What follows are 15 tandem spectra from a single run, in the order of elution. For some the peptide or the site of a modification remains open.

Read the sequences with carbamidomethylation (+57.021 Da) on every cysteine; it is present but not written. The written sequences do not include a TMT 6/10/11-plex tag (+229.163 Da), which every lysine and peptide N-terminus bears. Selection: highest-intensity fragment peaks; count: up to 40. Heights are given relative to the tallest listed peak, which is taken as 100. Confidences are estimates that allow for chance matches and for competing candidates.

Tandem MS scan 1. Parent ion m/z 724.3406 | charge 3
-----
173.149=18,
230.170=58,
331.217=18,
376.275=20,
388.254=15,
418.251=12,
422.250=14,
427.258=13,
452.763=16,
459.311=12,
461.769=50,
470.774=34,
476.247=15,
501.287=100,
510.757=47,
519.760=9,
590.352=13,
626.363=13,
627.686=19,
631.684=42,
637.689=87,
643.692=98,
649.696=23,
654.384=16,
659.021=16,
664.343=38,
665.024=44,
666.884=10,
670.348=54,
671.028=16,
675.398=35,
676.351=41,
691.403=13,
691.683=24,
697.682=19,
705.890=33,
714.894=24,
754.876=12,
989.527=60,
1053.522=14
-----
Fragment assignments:
y1 +K: 376.275
y8: 1053.522
b1 +T: 331.217
b2 +S: 418.251
b6(2+): 476.247
y2-CH4SO: 459.311
y3-CH4SO: 590.352
y4-CH4SO: 691.403
y8-CH4SO: 989.527
b3-H3PO4: 501.287
b6-H3PO4(2+): 427.258
b7-H3PO4(2+): 510.757
parent-H3PO4(3+): 691.683
cleaved tag: 230.170
Ranking:
  TST(ph)PVRS(ph)PGGSTMM(ox)K (confidence 0.65)
  TST(ph)PVRSPGGST(ph)MM(ox)K (confidence 0.10)
  TST(ph)PVRSPGGS(ph)TMM(ox)K (confidence 0.10)
  TST(ph)PVRSPGGS(ph)TM(ox)MK (confidence 0.05)

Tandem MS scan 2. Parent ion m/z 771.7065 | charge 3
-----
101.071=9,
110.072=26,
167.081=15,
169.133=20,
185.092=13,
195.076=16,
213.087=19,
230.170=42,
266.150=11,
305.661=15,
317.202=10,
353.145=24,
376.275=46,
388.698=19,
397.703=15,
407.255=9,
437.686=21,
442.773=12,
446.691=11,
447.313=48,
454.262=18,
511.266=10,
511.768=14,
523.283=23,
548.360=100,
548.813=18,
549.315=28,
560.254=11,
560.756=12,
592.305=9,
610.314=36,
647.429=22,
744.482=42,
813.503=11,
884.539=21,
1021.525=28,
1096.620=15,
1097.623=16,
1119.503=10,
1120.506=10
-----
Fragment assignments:
y1 +K: 376.275
y2 +A: 447.313
y3 +T: 548.360
y4 +V: 647.429
y5 +P: 744.482
b1 +S: 317.202
b2 +H: 454.262
b6(2+): 446.691
b8 +LN: 1119.503
b8(2+): 560.254
y6-H3PO4: 813.503
y6-H3PO4(2+): 407.255
y7-H3PO4: 884.539
y7-H3PO4(2+): 442.773
y9-H3PO4: 1096.620
y9-H3PO4(2+): 548.813
b3-H3PO4: 523.283
b4-H3PO4: 610.314
b4-H3PO4(2+): 305.661
b6-H3PO4(2+): 397.703
b6-H2O(2+): 437.686
b8-H3PO4: 1021.525
b8-H3PO4(2+): 511.266
int SP-H2O: 167.081
int SP: 185.092
int PD: 213.087
immonium H: 110.072
cleaved tag: 230.170
b8(2+) 13C: 560.756
y9-H3PO4 13C: 1097.623
b8 13C: 1120.506
Ranking:
  SHS(ph)SPSLNPDAS(ph)PVTAK (confidence 0.50)
  SHSS(ph)PSLNPDAS(ph)PVTAK (confidence 0.45)

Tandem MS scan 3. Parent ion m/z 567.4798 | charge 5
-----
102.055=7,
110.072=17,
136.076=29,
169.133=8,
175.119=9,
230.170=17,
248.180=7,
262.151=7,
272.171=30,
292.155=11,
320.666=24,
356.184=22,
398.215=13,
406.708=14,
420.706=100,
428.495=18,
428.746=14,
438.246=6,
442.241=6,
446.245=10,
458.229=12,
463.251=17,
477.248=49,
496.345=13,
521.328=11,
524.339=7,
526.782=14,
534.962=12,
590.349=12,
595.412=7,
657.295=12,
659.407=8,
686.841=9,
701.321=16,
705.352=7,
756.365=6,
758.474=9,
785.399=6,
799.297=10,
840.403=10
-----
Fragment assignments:
y1 +R: 175.119
y2 +P: 272.171
y7: 799.297
b2 +TD: 446.245
b3(2+) +H: 292.155
b4(2+) +G: 320.666
b5(2+) +A: 356.184
b6 +E: 840.403
b6(2+): 420.706
b7(2+) +I: 477.248
b8(2+) +V: 526.782
y4-H3PO4: 442.241
y7-H3PO4: 701.321
int YK: 521.328
immonium E: 102.055
immonium H: 110.072
immonium Y: 136.076
cleaved tag: 230.170
Ranking:
  TDHGAEIVYKS(ph)PVVSGDTS(ph)PR (confidence 0.80)
  TDHGAEIVYKS(ph)PVVSGDT(ph)SPR (confidence 0.10)
  TDHGAEIVY(ph)KSPVVSGDTS(ph)PR (confidence 0.05)

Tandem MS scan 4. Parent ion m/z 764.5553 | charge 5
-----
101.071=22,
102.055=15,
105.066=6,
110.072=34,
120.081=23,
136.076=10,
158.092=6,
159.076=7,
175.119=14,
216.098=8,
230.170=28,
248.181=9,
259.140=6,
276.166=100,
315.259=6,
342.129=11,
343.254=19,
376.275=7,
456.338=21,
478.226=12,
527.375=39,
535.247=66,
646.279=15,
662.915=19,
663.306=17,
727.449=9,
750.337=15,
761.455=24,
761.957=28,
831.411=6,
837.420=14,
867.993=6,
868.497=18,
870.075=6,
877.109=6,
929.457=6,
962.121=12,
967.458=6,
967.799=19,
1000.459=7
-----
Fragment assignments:
y1 +R: 175.119
y2 +T: 276.166
y4 +SD: 478.226
y5 +G: 535.247
y6 +Q: 663.306
y7 +S: 750.337
b1 +L: 343.254
b2 +L: 456.338
b3 +A: 527.375
b6 +PED: 868.497
b8(2+) +VK: 662.915
b17(3+): 831.411
y1-NH3: 158.092
y2-NH3: 259.140
y6-NH3: 646.279
b10-H3PO4(2+): 761.455
a1: 315.259
int AS: 159.076
int SQ: 216.098
int PED: 342.129
immonium Q: 101.071
immonium E: 102.055
immonium H: 110.072
immonium F: 120.081
cleaved tag: 230.170
b10-H3PO4(2+) 13C: 761.957
Ranking:
  LLAPEDVKQS(ph)PDEFCHSDFEDASQGSDTR (confidence 0.80)
  LLAPEDVKQSPDEFCHS(ph)DFEDASQGSDTR (confidence 0.05)

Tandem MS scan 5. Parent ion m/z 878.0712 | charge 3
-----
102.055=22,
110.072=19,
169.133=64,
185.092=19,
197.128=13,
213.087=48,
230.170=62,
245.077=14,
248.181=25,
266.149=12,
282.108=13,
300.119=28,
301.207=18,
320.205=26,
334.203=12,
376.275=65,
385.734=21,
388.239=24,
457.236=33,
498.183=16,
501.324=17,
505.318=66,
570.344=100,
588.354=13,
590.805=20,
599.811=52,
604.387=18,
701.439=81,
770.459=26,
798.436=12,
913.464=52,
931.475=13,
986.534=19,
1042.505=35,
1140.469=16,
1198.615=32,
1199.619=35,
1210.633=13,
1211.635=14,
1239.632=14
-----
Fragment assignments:
y1 +K: 376.275
y2 +E: 505.318
y3 +V: 604.387
y4 +P: 701.439
b1 +A: 301.207
b2 +S: 388.239
b3 +L: 501.324
y5-H3PO4: 770.459
y5-H3PO4(2+): 385.734
y7-H3PO4: 986.534
y9-H3PO4: 1198.615
y9-H3PO4(2+): 599.811
b4-H3PO4: 570.344
b6-H3PO4: 798.436
b7-H3PO4: 913.464
b8-H3PO4: 1042.505
int PV-CO: 169.133
int PD-CO: 185.092
int PV: 197.128
int PD: 213.087
int DE: 245.077
int PDS-H2O: 282.108
int PDS: 300.119
immonium E: 102.055
cleaved tag: 230.170
y9-H3PO4 13C: 1199.619
Ranking:
  ASLS(ph)PMDEPVPDSES(ph)PVEK (confidence 0.99)
Modifications: phosphorylation on S4 and phosphorylation on S15
Error: +3.2 ppm
Order taken from the database: S4-S15

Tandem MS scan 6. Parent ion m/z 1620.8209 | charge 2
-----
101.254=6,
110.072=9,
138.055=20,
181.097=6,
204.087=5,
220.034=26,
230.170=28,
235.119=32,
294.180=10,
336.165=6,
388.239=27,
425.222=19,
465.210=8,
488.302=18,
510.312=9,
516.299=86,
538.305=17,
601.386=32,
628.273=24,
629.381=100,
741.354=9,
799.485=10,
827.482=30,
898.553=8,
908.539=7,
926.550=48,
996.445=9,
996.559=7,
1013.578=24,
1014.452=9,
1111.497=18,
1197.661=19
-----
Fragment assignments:
b2 +GT: 388.239
b3 +Q: 516.299
b4 +L: 629.381
b6 +PT: 827.482
b7 +V: 926.550
b8 +S: 1013.578
b10 +PS: 1197.661
y9-H3PO4: 1014.452
y10-H3PO4: 1111.497
b7-H2O: 908.539
b8-NH3: 996.559
a3: 488.302
a4: 601.386
a6: 799.485
a7: 898.553
int PH: 235.119
int PPV: 294.180
int PHT: 336.165
int PPVM: 425.222
int PHTE: 465.210
int PPVMI: 538.305
int PHTEY: 628.273
int PHTEYI: 741.354
immonium H: 110.072
cleaved tag: 230.170
Ranking:
  GTQLPTVSPSPPVMIPTVPHTEYIEGS(ph)P (confidence 0.70)
  GTQLPTVSPSPPVMIPTVPHT(ph)EYIEGSP (confidence 0.15)

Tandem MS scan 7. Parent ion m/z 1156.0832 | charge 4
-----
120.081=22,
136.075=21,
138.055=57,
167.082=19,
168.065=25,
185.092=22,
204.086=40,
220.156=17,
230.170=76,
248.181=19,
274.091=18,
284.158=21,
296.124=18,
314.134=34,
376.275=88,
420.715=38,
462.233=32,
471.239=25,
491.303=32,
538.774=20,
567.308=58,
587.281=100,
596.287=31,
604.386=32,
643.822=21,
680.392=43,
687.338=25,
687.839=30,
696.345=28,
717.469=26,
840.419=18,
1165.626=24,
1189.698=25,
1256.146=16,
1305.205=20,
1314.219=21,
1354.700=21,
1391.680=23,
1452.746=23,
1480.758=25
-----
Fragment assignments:
y1 +K: 376.275
y2 +D: 491.303
y3 +I: 604.386
y4 +I: 717.469
y8: 1189.698
b3 +AEH: 567.308
b3(2+): 284.158
b4 +I: 680.392
b5 +C: 840.419
b5(2+): 420.715
b6(2+) +T: 471.239
b8(2+) +YS: 596.287
b10 +LS: 1391.680
b10(2+): 696.345
b6-H2O(2+): 462.233
b8-H2O(2+): 587.281
b9-H2O(2+): 643.822
b10-H2O(2+): 687.338
int SP-H2O: 167.082
int SP: 185.092
int PSE-H2O: 296.124
int PSE: 314.134
immonium F: 120.081
immonium Y: 136.075
cleaved tag: 230.170
b10-H2O(2+) 13C: 687.839
Ranking:
  AEHICTYSLSPSELPVASVEKDS(ph)PES(ph)PFEVIIDK (confidence 0.30)
  AEHICTYSLSPS(ph)ELPVASVEKDSPES(ph)PFEVIIDK (confidence 0.15)
  AEHICTYSLSPS(ph)ELPVASVEKDS(ph)PESPFEVIIDK (confidence 0.10)
  AEHICTYSLSPSELPVAS(ph)VEKDSPES(ph)PFEVIIDK (confidence 0.10)

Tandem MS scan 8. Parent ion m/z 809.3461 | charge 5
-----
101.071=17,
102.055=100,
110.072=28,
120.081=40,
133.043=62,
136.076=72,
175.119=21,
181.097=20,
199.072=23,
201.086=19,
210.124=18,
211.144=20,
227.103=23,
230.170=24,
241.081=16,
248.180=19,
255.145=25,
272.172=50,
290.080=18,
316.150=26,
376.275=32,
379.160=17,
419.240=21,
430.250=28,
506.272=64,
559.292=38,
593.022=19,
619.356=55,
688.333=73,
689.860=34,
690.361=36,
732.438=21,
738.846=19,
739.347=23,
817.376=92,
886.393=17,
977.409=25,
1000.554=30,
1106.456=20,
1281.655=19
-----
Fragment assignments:
y1 +R: 175.119
y2 +P: 272.172
y3 +F: 419.240
y3(2+): 210.124
y4 +S: 506.272
y5 +L: 619.356
y6 +L: 732.438
y9 +PGN: 1000.554
y13(2+): 738.846
b2 +AE: 430.250
b3 +E: 559.292
b4 +E: 688.333
b5 +E: 817.376
b6 +C: 977.409
b7 +E: 1106.456
y2-NH3: 255.145
y12-H3PO4: 1281.655
y13-H3PO4(2+): 689.860
int EC: 290.080
immonium E: 102.055
immonium F: 120.081
immonium C(cam): 133.043
immonium Y: 136.076
cleaved tag: 230.170
y13-H3PO4(2+) 13C: 690.361
y13(2+) 13C: 739.347
Ranking:
  AEEEECENDGVGGSLLCSYGT(ph)PPDS(ph)PGNLLSFPR (confidence 0.35)
  AEEEECENDGVGGS(ph)LLCSYGTPPDS(ph)PGNLLSFPR (confidence 0.20)
  AEEEECENDGVGGSLLCS(ph)YGTPPDS(ph)PGNLLSFPR (confidence 0.20)
  AEEEECENDGVGGSLLCSY(ph)GTPPDS(ph)PGNLLSFPR (confidence 0.15)

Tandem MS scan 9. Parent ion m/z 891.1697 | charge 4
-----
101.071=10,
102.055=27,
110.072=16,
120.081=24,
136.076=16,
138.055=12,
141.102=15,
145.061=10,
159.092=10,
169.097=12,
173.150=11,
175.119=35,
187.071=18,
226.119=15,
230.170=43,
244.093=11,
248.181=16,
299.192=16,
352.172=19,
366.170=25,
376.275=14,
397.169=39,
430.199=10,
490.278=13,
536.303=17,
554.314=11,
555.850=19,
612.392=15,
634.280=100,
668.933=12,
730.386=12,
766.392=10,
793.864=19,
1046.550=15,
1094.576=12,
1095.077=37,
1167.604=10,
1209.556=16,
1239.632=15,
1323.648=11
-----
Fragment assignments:
y1 +R: 175.119
y4 +ALM: 490.278
y6 +FE: 766.392
y10: 1209.556
y16(2+): 1094.576
b1 +S(ph): 397.169
b4-H3PO4: 634.280
int PAG: 226.119
int GEG: 244.093
immonium Q: 101.071
immonium E: 102.055
immonium F: 120.081
immonium W: 159.092
cleaved tag: 230.170
Ranking:
  S(ph)PGT(ph)PAGEGSGSPPKWQIGEQEFEALMR (confidence 0.65)
  S(ph)PGTPAGEGSGS(ph)PPKWQIGEQEFEALMR (confidence 0.20)

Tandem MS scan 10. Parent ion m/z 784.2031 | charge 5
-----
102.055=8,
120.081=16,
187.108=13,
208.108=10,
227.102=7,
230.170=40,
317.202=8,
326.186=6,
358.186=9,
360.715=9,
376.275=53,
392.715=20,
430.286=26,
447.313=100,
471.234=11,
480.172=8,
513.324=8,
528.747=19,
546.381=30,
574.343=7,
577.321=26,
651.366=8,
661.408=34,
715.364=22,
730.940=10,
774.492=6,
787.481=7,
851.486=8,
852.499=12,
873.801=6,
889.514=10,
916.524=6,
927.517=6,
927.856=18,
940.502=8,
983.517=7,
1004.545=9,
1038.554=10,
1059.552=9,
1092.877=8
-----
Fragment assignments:
y1 +K: 376.275
y2 +A: 447.313
y3 +V: 546.381
y4 +D: 661.408
y5 +I: 774.492
y9(2+): 730.940
y10(2+) +L: 787.481
y12(2+) +EE: 916.524
y16(3+): 851.486
y18(3+) +DL: 927.517
b1 +S: 317.202
b2 +L: 430.286
b3 +M(ox): 577.321
b3-CH4SO: 513.324
int PE: 227.102
int TKD: 574.343
immonium E: 102.055
immonium F: 120.081
cleaved tag: 230.170
y18(3+) 13C: 927.856
Ranking:
  SLM(ox)S(ph)S(ph)PEDLTKDFEELKAEEIDVAK (confidence 0.80)
  SLM(ox)SS(ph)PEDLT(ph)KDFEELKAEEIDVAK (confidence 0.15)

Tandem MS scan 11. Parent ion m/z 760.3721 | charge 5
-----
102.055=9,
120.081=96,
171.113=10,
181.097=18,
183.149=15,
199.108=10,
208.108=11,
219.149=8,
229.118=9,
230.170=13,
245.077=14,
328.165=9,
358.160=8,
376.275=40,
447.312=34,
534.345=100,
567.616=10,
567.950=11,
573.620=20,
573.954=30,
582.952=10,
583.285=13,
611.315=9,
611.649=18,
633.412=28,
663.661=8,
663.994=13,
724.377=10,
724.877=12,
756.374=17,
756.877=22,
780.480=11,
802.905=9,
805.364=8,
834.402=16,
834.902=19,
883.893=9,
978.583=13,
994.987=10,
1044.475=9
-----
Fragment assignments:
y1 +K: 376.275
y2 +A: 447.312
y3 +S: 534.345
y4 +V: 633.412
y5 +F: 780.480
y7 +PT: 978.583
b9(2+): 805.364
b9-H3PO4(2+): 756.374
int PT-CO: 171.113
int PT-H2O: 181.097
int PT: 199.108
int ID: 229.118
int DE: 245.077
int IDE: 358.160
immonium E: 102.055
immonium F: 120.081
cleaved tag: 230.170
b9-H3PO4(2+) 13C: 756.877
Ranking:
  M(ox)KES(ph)ETFSDSS(ph)PIEIIDEFPTFVSAK (confidence 0.35)
  M(ox)KESET(ph)FSDSS(ph)PIEIIDEFPTFVSAK (confidence 0.20)
  M(ox)KESETFS(ph)DSS(ph)PIEIIDEFPTFVSAK (confidence 0.15)
  M(ox)KES(ph)ETFSDS(ph)SPIEIIDEFPTFVSAK (confidence 0.05)

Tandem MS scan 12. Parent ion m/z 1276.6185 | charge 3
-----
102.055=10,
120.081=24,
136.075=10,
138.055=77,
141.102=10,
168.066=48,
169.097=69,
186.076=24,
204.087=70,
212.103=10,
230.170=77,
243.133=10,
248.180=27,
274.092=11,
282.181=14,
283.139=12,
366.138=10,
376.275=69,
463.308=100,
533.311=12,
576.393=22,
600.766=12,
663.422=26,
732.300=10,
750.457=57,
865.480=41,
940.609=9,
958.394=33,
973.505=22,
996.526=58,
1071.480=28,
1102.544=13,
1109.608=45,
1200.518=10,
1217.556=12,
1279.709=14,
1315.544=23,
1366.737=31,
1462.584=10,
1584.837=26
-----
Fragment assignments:
y1 +K: 376.275
y2 +S: 463.308
y3 +I: 576.393
y4 +S: 663.422
y5 +S: 750.457
y6 +D: 865.480
y7 +M: 996.526
y8 +I: 1109.608
y10 +GI: 1279.709
y11 +S: 1366.737
y13 +FA: 1584.837
b3 +TTT: 533.311
b6 +S(ph)EE: 958.394
b7 +L: 1071.480
b8 +E: 1200.518
b9 +D: 1315.544
b10 +M(ox): 1462.584
b7-H3PO4: 973.505
b8-H3PO4: 1102.544
b9-H3PO4: 1217.556
int PA-CO: 141.102
int PA: 169.097
int NP: 212.103
int EL: 243.133
int PAI: 282.181
int NPA: 283.139
immonium E: 102.055
immonium F: 120.081
cleaved tag: 230.170
Ranking:
  TTTS(ph)EELEDM(ox)LESGNPAIFASGIIMDSSISK (confidence 0.90)
Modifications: phosphorylation on S4 and oxidation on M10
Error: +3.9 ppm
Order taken from the database: T1-T3, S4-E6, L11-I18, F19-A20, G22-I23

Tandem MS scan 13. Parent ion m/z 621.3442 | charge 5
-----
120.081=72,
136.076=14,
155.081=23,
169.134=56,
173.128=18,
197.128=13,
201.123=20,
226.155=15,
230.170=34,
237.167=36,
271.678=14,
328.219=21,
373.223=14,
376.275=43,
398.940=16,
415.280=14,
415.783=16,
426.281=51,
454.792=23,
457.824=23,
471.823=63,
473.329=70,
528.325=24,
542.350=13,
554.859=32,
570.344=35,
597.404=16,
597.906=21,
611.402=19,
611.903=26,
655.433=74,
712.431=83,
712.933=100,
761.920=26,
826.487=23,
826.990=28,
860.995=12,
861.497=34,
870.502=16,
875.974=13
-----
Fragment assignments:
y1 +K: 376.275
y2 +P: 473.329
y2(2+): 237.167
b3(2+) +IEK: 415.280
b4(2+) +L: 471.823
y3-H3PO4: 542.350
y3-H3PO4(2+): 271.678
y4-H3PO4: 655.433
y4-H3PO4(2+): 328.219
y6-H3PO4(2+): 426.281
y7-H3PO4(2+): 454.792
y8-H3PO4(2+): 528.325
b6-H3PO4(2+): 554.859
b7-H3PO4(2+): 611.402
b9-H3PO4(2+): 712.431
b11-H3PO4(2+): 826.487
int GP: 155.081
int PV-CO: 169.134
int IS-CO: 173.128
int PV: 197.128
int IS: 201.123
immonium F: 120.081
cleaved tag: 230.170
b7-H3PO4(2+) 13C: 611.903
b9-H3PO4(2+) 13C: 712.933
b11-H3PO4(2+) 13C: 826.990
Ranking:
  IEKLPS(ph)ISDLDSIFGPVLS(ph)PK (confidence 0.95)
Modifications: phosphorylation on S6 and phosphorylation on S19
Error: +5.5 ppm
Order taken from the database: I1-K3, P5-S19

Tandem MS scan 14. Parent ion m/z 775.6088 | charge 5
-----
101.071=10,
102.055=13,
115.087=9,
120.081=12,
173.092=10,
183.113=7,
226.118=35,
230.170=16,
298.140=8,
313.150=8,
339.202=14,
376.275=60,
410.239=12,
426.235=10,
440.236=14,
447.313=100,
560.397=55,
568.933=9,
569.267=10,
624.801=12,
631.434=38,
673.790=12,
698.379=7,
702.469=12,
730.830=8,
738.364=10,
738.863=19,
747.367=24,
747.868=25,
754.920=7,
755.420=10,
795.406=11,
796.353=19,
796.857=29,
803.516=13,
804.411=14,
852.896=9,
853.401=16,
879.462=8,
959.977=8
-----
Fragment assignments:
y1 +K: 376.275
y2 +A: 447.313
y3 +L: 560.397
y4 +A: 631.434
y5 +A: 702.469
y6 +T: 803.516
b5: 879.462
b5(2+): 440.236
b12(2+): 796.353
b13(2+) +L: 852.896
b10-H2O(2+): 673.790
b12-H3PO4(2+): 747.367
int AT: 173.092
int PQ: 226.118
int SPQ: 313.150
int PQL: 339.202
int PQLA: 410.239
int SPQL: 426.235
immonium Q: 101.071
immonium E: 102.055
cleaved tag: 230.170
b12-H3PO4(2+) 13C: 747.868
b12(2+) 13C: 796.857
b13(2+) 13C: 853.401
Ranking:
  RLS(ph)NVSSSGS(ph)INLLESPQLATLAEDVTAALAK (confidence 0.25)
  RLS(ph)NVSS(ph)SGSINLLESPQLATLAEDVTAALAK (confidence 0.20)
  RLS(ph)NVSSS(ph)GSINLLESPQLATLAEDVTAALAK (confidence 0.20)
  RLS(ph)NVS(ph)SSGSINLLESPQLATLAEDVTAALAK (confidence 0.15)

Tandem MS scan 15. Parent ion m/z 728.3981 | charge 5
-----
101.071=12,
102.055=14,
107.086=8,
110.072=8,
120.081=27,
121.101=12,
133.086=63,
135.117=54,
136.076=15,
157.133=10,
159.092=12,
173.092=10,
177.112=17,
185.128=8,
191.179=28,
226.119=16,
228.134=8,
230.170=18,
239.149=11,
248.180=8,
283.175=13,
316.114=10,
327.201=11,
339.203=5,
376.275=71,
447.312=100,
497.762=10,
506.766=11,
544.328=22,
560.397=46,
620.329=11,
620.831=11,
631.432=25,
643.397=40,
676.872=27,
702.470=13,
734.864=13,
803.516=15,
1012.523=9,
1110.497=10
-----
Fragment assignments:
y1 +K: 376.275
y2 +A: 447.312
y3 +L: 560.397
y4 +A: 631.432
y5 +A: 702.470
y6 +T: 803.516
b3 +LSN: 544.328
b4 +V: 643.397
b9-H2O: 1110.497
int LA-CO: 157.133
int AT: 173.092
int LA: 185.128
int PQ: 226.119
int IN: 228.134
int AED: 316.114
int AALA: 327.201
int PQL: 339.203
immonium Q: 101.071
immonium E: 102.055
cleaved tag: 230.170
Ranking:
  LSNVSS(ph)SGSINLLESPQLATLAEDVTAALAK (confidence 0.30)
  LSNVS(ph)SSGSINLLESPQLATLAEDVTAALAK (confidence 0.30)
  LSNVSSS(ph)GSINLLESPQLATLAEDVTAALAK (confidence 0.20)

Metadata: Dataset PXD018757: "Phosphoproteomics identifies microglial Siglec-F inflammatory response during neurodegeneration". The biological material was derived from Mus musculus. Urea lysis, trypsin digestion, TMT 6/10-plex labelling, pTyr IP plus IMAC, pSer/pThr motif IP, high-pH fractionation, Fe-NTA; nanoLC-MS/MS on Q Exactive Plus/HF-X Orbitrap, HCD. Recorded for this sample: method: TMT labelled, phosphopeptide enrichment, LC-MS/MS. Digestion: trypsin. Note that fragmentation was by HCD.